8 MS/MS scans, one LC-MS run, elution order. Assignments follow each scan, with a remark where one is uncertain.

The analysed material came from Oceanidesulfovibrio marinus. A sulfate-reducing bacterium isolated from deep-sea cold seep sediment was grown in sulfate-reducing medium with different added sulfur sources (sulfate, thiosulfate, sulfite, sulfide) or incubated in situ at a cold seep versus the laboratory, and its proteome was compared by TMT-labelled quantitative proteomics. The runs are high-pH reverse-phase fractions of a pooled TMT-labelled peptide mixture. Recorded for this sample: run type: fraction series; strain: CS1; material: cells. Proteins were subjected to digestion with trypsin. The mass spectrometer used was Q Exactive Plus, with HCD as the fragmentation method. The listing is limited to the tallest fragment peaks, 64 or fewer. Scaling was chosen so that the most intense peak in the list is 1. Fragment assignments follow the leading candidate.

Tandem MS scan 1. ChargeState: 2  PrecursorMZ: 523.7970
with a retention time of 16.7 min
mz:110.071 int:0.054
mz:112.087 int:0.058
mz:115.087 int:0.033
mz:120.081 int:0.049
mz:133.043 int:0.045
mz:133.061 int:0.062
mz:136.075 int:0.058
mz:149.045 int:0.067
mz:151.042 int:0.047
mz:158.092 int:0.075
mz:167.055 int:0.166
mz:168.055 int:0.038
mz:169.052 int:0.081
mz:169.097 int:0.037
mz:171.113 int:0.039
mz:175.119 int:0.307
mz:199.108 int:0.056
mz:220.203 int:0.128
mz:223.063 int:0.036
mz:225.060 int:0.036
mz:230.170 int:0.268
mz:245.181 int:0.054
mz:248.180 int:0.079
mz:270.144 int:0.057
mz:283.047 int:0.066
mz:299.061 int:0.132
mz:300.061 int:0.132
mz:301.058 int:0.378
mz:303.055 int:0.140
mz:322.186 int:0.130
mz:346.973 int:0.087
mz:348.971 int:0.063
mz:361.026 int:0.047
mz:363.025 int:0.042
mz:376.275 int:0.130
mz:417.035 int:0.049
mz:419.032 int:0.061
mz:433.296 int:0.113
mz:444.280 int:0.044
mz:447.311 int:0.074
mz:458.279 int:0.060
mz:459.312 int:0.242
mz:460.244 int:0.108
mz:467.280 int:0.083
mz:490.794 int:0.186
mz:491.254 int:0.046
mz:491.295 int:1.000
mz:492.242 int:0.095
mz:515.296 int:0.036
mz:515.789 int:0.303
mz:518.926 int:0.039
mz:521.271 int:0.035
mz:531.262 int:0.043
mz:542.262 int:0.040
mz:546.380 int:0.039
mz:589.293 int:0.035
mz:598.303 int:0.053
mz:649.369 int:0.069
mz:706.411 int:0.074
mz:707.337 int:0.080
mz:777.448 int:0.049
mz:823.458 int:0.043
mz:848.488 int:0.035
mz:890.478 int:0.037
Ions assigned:
mz,ion
376.28,y1 +K(tmt)
433.30,y2 +G
546.38,y3 +L
706.41,y4 +C(cam)
777.45,y5 +A
848.49,y6 +A
199.11,b2 +TP
270.14,b3 +A
171.11,a2
133.04,Imm-C(cam)
230.17,cleaved tag
Suggested sequence: TPAAC(cam)LGK(tmt)
Confidence in the match: 0.90
Molecular formula: C42[13C]4H80N11[15N]O13S; Calculated mass: 1045.5793 Da; Precursor error: +0.1 ppm; Intensity explained: 14%; Protein match: Dissimilatory-type sulfite reductase subunit alpha (dsrA, A0A6P1ZMT0); Location: 173-180; Protein's organism: Oceanidesulfovibrio marinus

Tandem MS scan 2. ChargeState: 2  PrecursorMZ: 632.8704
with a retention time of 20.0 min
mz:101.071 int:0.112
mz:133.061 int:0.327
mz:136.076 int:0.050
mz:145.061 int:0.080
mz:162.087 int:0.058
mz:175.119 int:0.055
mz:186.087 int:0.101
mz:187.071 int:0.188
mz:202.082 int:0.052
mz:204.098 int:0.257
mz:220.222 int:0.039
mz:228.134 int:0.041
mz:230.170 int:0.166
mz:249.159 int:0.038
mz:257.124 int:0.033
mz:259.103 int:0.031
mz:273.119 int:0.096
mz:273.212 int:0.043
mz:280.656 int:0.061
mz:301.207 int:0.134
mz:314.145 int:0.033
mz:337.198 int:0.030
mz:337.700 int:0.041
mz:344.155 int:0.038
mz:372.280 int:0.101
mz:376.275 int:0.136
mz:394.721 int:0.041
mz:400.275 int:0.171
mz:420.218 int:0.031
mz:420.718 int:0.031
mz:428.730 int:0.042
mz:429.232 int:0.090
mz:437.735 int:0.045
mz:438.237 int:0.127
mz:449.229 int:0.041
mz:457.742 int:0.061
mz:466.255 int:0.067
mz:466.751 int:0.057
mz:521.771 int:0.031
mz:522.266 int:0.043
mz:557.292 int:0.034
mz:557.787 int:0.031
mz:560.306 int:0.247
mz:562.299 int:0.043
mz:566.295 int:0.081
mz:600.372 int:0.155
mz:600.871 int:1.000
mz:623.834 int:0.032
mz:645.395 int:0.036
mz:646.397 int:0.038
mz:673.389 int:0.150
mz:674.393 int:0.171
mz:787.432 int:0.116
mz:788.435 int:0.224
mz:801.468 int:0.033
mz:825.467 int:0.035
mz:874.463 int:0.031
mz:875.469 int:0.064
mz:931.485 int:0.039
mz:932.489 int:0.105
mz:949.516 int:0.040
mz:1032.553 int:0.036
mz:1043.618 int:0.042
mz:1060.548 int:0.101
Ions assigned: -
Suggested sequence: none found

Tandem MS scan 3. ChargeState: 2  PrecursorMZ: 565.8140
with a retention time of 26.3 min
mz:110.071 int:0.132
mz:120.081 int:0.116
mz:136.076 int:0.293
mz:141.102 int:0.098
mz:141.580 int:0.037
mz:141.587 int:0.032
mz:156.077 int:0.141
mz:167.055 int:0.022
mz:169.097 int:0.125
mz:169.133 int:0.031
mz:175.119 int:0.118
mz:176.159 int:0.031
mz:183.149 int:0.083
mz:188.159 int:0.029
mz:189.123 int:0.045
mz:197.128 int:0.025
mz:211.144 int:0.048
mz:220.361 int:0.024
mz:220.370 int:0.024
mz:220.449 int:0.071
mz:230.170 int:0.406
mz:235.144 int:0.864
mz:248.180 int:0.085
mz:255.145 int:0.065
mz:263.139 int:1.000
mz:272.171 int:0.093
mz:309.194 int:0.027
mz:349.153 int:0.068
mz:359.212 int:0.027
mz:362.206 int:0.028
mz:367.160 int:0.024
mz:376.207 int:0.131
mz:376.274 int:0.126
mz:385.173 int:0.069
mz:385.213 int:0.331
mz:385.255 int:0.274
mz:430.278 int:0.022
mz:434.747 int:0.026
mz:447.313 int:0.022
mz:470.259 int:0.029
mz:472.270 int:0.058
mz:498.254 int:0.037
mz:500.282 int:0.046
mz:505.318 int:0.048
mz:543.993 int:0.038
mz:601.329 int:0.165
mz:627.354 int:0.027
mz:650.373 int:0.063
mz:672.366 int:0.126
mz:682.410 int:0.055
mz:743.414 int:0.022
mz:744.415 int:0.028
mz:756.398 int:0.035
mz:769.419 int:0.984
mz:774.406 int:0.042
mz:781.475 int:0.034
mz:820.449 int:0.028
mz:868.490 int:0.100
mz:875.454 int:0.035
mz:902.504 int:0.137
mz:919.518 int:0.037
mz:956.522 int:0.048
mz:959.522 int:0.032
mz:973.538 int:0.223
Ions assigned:
mz,ion
175.12,y1 +R
272.17,y2 +P
385.26,y3 +I
500.28,y4 +D
601.33,y5 +T
672.37,y6 +A
769.42,y7 +P
385.21,y7++
868.49,y8 +V
434.75,y8++
263.14,b2 +VY
362.21,b3 +V
255.15,y2-NH3
376.21,y7-H2O++
235.14,a2
141.10,internal-PA-CO
169.10,internal-PA
169.13,internal-VP-CO
183.15,internal-IP-CO
197.13,internal-VP
211.14,internal-IP
385.17,internal-PATD
498.25,internal-PATDI
136.08,Imm-Y
Suggested sequence: VYVPATDIPR
Confidence in the match: 0.99
Molecular formula: C52H83N13O15; Calculated mass: 1129.6132 Da; Precursor error: +0.3 ppm; Intensity explained: 67%; Protein match: Small ribosomal subunit protein uS8 (rpsH, A0A6P1ZCN8); Location: 82-91; Protein's organism: Oceanidesulfovibrio marinus

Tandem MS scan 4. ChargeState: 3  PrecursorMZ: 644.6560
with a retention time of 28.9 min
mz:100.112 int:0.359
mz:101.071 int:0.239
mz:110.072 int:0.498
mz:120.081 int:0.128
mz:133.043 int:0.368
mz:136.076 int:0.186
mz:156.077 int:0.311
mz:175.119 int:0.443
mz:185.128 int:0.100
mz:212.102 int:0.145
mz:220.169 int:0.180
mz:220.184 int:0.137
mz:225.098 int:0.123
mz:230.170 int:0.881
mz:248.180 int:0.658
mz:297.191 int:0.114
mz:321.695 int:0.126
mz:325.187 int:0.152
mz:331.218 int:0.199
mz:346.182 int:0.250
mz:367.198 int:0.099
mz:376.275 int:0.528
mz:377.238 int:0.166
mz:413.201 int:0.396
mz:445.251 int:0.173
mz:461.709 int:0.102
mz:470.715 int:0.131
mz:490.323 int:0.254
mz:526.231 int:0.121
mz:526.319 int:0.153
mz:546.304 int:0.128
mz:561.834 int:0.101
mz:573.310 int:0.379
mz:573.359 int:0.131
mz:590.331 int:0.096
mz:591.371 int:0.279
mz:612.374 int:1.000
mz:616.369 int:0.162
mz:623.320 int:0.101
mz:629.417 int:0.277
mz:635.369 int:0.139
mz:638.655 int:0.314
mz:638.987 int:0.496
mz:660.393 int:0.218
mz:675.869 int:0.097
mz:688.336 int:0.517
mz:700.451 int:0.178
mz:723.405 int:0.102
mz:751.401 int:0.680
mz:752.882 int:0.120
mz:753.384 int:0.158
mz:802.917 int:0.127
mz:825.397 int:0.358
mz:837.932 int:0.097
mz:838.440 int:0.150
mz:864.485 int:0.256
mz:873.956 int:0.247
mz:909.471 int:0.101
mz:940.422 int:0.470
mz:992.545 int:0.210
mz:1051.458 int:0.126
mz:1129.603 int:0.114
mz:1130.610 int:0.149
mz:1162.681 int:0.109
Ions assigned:
mz,ion
175.12,y1 +R
346.18,y3 +GN
445.25,y4 +V
573.31,y5 +Q
688.34,y6 +D
825.40,y7 +H
413.20,y7++
940.42,y8 +N(deam)
470.72,y8++
377.24,b1 +(tmt)-F
490.32,b2 +I
591.37,b3 +T
751.40,b4 +C(cam)
864.49,b5 +I
992.55,b6 +Q
461.71,y8-H2O++
1051.46,y9-NH3
526.23,y9-NH3++
573.36,b3-H2O
723.41,a4
638.66,parent-H2O+++
638.99,parent-NH3+++
101.07,Imm-Q
110.07,Imm-H
120.08,Imm-F
133.04,Imm-C(cam)
230.17,cleaved tag
Suggested sequence: (tmt)-FITC(cam)IQN(deam)HDQVGNR
Confidence in the match: 0.99
Molecular formula: C79[13C]4H131N24[15N]O26S; Calculated mass: 1930.9522 Da; Precursor error: -3.1 ppm; Intensity explained: 53%; Protein match: Malto-oligosyltrehalose trehalohydrolase (treZ, A0A6P1ZES5); Location: 389-402; Protein's organism: Oceanidesulfovibrio marinus

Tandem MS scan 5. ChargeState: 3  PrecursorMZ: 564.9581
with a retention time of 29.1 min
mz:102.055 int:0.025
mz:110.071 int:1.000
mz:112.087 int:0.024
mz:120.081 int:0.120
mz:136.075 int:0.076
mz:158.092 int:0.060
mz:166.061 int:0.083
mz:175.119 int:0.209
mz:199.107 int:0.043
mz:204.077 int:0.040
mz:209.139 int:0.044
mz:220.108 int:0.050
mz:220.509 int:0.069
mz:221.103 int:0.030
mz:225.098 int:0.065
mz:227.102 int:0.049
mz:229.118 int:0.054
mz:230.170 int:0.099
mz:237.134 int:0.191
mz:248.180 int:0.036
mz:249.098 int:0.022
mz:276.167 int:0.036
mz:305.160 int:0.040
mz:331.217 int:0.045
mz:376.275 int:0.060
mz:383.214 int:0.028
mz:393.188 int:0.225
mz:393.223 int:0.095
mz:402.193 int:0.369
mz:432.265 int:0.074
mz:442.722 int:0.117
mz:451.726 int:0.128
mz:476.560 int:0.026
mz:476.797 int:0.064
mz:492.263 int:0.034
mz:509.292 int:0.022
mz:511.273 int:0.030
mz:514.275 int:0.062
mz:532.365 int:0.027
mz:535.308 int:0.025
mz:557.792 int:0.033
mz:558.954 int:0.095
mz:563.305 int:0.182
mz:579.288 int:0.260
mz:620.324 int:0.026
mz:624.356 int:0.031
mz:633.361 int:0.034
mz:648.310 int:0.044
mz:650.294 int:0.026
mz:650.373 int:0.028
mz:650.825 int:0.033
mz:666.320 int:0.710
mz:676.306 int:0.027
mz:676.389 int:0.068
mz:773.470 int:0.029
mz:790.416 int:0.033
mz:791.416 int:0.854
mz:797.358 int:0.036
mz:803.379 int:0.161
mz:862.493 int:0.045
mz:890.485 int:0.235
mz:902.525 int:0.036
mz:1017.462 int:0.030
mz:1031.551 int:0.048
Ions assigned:
mz,ion
175.12,y1 +R
393.22,y3 +AF
579.29,y5 +GE
666.32,y6 +S
803.38,y7 +H
402.19,y7++
451.73,y8++ +V
331.22,b1 +(tmt)-T
432.27,b2 +T
563.31,b3 +M
676.39,b4 +L
791.42,b5 +D
890.49,b6 +V
514.28,b7++ +H
557.79,b8++ +S
650.83,b10++ +GE
158.09,y1-NH3
305.16,y2-NH3
648.31,y6-H2O
393.19,y7-H2O++
442.72,y8-H2O++
535.31,a3
862.49,a6
558.95,parent-H2O+++
209.14,internal-VH-CO
225.10,internal-HS
229.12,internal-LD
237.13,internal-VH
102.06,Imm-E
110.07,Imm-H
112.09,Imm-R-NH3
120.08,Imm-F
230.17,cleaved tag
Suggested sequence: (tmt)-TTMLDVHSGEAFR
Confidence in the match: 0.99
Molecular formula: C70[13C]4H118N19[15N]O23S; Calculated mass: 1691.8504 Da; Precursor error: +1.2 ppm; Intensity explained: 83%; Protein match: ABC transporter substrate-binding protein (DQK91_00805, A0A6P1ZPN6); Location: 247-259; Protein's organism: Oceanidesulfovibrio marinus

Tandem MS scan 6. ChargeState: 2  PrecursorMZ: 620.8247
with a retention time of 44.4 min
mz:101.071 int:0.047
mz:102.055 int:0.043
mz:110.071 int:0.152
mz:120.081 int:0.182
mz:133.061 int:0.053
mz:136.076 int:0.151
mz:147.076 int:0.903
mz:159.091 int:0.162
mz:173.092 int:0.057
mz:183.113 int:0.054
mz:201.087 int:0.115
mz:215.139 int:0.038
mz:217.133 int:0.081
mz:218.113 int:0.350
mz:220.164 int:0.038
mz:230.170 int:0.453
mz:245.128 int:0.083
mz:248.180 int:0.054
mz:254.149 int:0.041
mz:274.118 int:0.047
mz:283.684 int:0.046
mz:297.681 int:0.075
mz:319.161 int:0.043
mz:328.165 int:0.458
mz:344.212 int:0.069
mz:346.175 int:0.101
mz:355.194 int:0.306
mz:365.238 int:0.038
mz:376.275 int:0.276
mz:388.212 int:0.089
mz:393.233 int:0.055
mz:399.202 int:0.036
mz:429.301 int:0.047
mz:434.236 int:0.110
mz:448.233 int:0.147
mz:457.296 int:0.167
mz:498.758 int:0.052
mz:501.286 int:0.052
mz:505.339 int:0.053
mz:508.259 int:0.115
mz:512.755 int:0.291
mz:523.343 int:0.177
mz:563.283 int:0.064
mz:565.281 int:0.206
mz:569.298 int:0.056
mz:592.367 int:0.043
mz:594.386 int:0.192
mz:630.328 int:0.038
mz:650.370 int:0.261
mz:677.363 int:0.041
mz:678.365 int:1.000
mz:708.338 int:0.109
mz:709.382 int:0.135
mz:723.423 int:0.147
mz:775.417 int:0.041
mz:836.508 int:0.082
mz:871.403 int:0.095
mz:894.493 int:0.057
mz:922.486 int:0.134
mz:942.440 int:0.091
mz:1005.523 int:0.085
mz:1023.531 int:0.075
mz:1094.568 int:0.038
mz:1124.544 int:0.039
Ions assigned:
mz,ion
147.08,y1 +Q
218.11,y2 +A
319.16,y3 +T
563.28,y5 +PF
393.23,b1 +(tmt)-Y
508.26,b2 +D
565.28,b3 +G
678.37,b4 +L
775.42,b5 +P
922.49,b6 +F
1023.53,b7 +T
1094.57,b8 +A
201.09,y2-NH3
1005.52,b7-H2O
365.24,a1
650.37,a4
894.49,a6
173.09,internal-TA
217.13,internal-PF-CO
245.13,internal-PF
328.17,internal-PFT-H2O
346.18,internal-PFT
101.07,Imm-Q
120.08,Imm-F
136.08,Imm-Y
230.17,cleaved tag
Suggested sequence: (tmt)-YDGLPFTAQ
Confidence in the match: 0.99
Molecular formula: C55[13C]4H86N11[15N]O17; Calculated mass: 1239.6338 Da; Precursor error: +0.8 ppm; Intensity explained: 58%

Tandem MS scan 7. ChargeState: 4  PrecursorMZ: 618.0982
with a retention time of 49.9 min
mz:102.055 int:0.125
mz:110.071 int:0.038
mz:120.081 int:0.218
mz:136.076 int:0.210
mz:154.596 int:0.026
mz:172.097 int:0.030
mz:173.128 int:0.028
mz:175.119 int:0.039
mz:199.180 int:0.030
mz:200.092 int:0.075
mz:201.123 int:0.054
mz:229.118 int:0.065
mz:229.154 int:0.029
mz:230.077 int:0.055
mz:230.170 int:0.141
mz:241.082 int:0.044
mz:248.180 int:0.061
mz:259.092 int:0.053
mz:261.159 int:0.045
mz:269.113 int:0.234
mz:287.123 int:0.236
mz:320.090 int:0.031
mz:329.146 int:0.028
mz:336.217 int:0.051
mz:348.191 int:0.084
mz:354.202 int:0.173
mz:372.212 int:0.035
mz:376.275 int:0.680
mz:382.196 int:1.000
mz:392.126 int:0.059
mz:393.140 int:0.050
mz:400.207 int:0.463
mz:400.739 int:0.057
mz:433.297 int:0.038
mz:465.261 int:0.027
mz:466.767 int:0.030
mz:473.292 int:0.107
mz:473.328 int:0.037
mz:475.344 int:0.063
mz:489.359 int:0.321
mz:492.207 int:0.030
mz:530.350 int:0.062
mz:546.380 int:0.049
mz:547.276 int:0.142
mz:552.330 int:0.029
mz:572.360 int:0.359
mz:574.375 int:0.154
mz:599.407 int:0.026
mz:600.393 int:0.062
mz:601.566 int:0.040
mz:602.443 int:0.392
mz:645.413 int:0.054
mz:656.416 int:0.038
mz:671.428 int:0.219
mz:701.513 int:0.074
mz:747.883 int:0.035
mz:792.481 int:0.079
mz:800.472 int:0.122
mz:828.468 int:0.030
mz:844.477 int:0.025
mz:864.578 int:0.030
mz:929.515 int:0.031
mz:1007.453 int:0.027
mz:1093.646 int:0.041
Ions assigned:
mz,ion
376.28,y1 +K(tmt)
489.36,y2 +L
602.44,y3 +L
701.51,y4 +V
864.58,y5 +Y
1093.65,y7 +N(deam)N
473.29,b3 +(tmt)-TAA
572.36,b4 +V
671.43,b5 +V
800.47,b6 +E
929.52,b7 +E
329.15,internal-VN(deam)N
393.14,internal-N(deam)NY
492.21,internal-VN(deam)NY
102.06,Imm-E
120.08,Imm-F
136.08,Imm-Y
230.17,cleaved tag
Suggested sequence: (tmt)-TAAVVEEGGSFVN(deam)NYVLLK(tmt)
Confidence in the match: 0.45
Competing matches: (tmt)-TAAVVEEGGSFVNN(deam)YVLLK(tmt), 0.45
Protein match: SufD family Fe-S cluster assembly protein (DQK91_11755, A0A6P1ZIQ2); Location: 201-219; Protein's organism: Oceanidesulfovibrio marinus

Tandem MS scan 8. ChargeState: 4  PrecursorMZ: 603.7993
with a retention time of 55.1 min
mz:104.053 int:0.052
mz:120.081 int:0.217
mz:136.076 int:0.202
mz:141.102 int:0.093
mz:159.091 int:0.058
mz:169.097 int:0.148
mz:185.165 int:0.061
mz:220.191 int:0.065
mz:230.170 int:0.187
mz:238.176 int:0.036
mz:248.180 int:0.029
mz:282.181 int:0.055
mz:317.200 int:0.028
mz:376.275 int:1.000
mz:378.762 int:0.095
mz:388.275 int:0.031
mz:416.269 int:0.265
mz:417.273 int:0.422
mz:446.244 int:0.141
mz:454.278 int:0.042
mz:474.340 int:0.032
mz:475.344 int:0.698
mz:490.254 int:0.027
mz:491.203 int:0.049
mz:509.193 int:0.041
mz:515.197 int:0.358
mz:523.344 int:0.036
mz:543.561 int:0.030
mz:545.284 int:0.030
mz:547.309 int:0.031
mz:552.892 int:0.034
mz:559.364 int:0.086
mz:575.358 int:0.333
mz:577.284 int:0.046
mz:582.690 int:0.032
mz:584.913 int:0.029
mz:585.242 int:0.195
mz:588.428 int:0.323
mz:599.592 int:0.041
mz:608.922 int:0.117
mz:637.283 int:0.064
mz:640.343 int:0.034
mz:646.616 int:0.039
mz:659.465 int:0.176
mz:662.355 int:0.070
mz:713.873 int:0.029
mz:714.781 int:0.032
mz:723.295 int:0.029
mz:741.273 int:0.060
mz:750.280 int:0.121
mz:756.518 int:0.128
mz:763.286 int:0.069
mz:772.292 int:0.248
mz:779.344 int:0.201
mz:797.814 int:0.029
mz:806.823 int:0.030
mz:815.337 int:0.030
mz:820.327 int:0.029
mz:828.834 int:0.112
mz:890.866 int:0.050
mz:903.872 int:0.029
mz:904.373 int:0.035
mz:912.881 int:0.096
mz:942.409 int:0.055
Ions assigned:
mz,ion
376.28,y1 +K(tmt)
475.34,y2 +V
238.18,y2++
588.43,y3 +L
659.47,y4 +A
756.52,y5 +P
378.76,y5++
547.31,y8++ +AD(ca)I
662.36,y10++ +TE
446.24,b2 +(tmt)-TD
577.28,b3 +M
779.34,b5 +SD
942.41,b6 +Y
141.10,internal-PA-CO
169.10,internal-PA
282.18,internal-IPA
104.05,Imm-M
120.08,Imm-F
136.08,Imm-Y
230.17,cleaved tag
Suggested sequence: (tmt)-TDMSDYFTEADIPALVK(tmt) plus a calcium ion in place of two protons (+37.947 Da), site not determined
Confidence in the match: 0.90
Protein match: Alcohol dehydrogenase (DQK91_04400, A0A6P1ZLB7); Location: 352-368; Protein's organism: Oceanidesulfovibrio marinus